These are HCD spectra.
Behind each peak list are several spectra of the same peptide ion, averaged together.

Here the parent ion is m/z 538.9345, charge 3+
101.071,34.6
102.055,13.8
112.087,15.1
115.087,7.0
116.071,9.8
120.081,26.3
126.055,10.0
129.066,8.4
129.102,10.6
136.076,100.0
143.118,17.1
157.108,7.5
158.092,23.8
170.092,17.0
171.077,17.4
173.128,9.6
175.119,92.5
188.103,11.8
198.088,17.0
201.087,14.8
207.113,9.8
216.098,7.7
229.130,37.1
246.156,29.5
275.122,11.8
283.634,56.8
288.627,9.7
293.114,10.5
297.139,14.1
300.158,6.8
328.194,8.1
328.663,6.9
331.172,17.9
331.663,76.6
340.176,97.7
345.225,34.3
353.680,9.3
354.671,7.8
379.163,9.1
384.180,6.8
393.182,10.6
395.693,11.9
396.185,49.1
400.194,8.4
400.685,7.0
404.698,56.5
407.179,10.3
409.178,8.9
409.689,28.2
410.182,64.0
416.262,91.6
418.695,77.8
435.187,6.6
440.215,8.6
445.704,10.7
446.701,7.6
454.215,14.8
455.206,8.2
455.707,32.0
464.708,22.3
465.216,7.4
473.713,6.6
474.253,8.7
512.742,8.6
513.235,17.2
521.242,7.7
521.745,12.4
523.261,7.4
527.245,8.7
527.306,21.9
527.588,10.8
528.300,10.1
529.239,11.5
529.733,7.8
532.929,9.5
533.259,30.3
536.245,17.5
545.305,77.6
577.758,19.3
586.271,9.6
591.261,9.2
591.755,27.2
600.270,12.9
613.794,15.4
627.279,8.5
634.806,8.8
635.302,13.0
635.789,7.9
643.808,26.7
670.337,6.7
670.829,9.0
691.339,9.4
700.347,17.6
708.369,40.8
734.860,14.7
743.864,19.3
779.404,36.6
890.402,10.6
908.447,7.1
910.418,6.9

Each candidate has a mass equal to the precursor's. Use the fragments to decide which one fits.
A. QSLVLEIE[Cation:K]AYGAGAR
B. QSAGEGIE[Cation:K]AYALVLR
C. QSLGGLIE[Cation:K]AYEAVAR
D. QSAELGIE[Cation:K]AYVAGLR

C; QSLGGLIE[Cation:K]AYEAVAR. Ion matches (b and y): 6 for A, 4 for B, 11 for C and 7 for D.

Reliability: secure
Fragment annotation: 136.076 is immonium Y | 175.119 is y(1) | 416.262 is y(4) | 545.305 is y(5) | 708.369 is y(6) | 229.130 is y(2)-NH3 | 779.404 is y(7) | 101.071 is a(1) | 345.225 is y(3) | 533.259 is precursor-NH3 3+ | 246.156 is y(2) | 643.808 is y(12) 2+ | 158.092 is y(1)-NH3 | 743.864 is y(14) 2+ | 700.347 is y(13) 2+ | 198.088 is b(2)-H2O | 112.087 is immonium R-NH3 | 201.087 is internal EA | 734.860 is y(14)-H2O 2+ | 102.055 is immonium E | 635.302 is y(12)-NH3 2+ | 188.103 is a(2) | 890.402 is b(9)-NH3 | 293.114 is internal YE | 532.929 is precursor-H2O 3+ | 691.339 is y(6)-NH3 | 634.806 is y(12)-H2O 2+ | 216.098 is b(2) | 521.242 is y(9)-H2O 2+ | 157.108 is y(1)-H2O | 465.216 is internal LIE[Cation:K]A | 300.158 is internal EAV | 435.187 is internal AYEA